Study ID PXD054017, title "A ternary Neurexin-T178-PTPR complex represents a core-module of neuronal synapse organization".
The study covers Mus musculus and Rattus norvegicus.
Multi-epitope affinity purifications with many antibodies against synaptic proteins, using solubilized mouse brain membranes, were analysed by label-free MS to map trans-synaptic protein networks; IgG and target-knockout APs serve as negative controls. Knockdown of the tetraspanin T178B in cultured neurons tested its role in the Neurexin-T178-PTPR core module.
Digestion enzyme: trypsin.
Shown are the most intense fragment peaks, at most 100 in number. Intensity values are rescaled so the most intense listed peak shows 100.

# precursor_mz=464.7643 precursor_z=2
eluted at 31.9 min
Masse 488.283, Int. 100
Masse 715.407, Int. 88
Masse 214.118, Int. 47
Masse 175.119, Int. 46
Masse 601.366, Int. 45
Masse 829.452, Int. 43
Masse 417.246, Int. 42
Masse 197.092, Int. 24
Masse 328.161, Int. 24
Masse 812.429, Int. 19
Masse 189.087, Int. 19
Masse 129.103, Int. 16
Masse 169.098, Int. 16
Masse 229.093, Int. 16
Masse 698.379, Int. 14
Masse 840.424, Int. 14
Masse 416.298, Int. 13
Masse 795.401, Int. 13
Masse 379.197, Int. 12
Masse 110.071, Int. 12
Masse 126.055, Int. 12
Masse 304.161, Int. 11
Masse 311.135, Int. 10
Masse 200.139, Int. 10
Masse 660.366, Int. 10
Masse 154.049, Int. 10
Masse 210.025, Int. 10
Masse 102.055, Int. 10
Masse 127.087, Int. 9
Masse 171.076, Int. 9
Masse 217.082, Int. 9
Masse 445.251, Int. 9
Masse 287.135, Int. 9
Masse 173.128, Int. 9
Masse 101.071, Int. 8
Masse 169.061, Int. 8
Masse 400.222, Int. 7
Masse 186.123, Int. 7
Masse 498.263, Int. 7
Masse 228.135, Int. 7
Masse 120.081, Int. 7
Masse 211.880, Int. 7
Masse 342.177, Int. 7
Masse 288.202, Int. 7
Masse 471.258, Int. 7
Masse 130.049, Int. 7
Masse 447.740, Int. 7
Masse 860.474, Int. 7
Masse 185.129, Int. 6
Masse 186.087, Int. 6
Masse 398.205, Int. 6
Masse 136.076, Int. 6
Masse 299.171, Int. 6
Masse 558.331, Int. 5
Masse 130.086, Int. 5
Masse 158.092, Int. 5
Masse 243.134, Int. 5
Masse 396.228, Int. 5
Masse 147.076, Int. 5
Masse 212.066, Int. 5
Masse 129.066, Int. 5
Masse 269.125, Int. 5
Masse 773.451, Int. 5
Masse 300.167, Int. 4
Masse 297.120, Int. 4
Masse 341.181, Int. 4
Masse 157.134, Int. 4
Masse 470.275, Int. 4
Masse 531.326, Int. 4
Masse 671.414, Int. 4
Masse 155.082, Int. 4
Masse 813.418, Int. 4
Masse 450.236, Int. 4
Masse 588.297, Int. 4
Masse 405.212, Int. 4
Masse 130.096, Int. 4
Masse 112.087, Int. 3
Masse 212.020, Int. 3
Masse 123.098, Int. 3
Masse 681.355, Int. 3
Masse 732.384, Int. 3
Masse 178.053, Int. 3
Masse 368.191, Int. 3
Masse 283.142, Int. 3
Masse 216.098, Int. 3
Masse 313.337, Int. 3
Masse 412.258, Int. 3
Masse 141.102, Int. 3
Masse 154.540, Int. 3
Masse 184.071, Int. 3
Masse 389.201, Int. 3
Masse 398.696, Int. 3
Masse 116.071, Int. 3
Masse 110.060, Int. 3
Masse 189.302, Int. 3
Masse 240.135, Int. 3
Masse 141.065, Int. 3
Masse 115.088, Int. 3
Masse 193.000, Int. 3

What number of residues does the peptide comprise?
Length: 8 residues.

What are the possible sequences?
VNNLALER
Estimated probability: 99%

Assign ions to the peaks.
y1 (175.12); y2 (304.16); y3 (417.25); y4 (488.28); y5 (601.37); y6 (715.41); y7 (829.45); b2 (214.12); b3 (328.16); y1-17 (158.09); y2-17 (287.14); y3-17 (400.22); y4-18 (470.28); y4-17 (471.26); y6-17 (698.38); y7-17 (812.43); b2-17 (197.09); b3-17 (311.14); a2 (186.12); a3 (300.17); int LA-28 (157.13); int LA (185.13); int NL-28 (200.14); int NL (228.14); int NN (229.09); int LE (243.13); int NLA (299.17); int NNL (342.18); int NLAL (412.26); E immonium (102.06); R-17 immonium (112.09)

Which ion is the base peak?
What appears at m/z 488.283 is y4, namely the last 4 residues (ALER), charge 1+.